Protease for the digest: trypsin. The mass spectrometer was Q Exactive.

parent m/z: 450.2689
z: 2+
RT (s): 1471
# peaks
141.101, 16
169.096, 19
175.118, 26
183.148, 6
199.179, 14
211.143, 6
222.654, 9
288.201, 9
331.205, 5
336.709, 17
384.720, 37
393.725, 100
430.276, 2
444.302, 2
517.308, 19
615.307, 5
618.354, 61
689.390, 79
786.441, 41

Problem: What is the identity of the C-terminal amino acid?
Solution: Arginine, i.e. R.

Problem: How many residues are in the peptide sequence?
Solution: 9 residues.

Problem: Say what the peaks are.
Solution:
* 175.118 = y1
* 331.205 = y3
* 430.276 = y4
* 517.308 = y5
* 618.354 = y6
* 689.390 = y7
* 786.441 = y8
* 393.725 = y8^2+
* 211.143 = b2
* 384.720 = y8-H2O^2+
* 183.148 = a2
* 141.101 = int. PA-CO
* 169.096 = int. PA

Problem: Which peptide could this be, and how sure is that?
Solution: IPATSVGVR
How sure: 99%
Alternatives: none

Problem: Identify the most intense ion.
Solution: m/z 393.725, ion y8^2+, the last 8 residues (PATSVGVR), charge 2+.

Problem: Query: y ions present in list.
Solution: y1, y3, y4, y5, y6, y7 and y8.

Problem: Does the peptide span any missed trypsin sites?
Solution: None present.

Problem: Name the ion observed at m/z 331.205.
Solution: You are looking at y3 at m/z 331.205, which corresponds to the last 3 residues (GVR), charge 1+.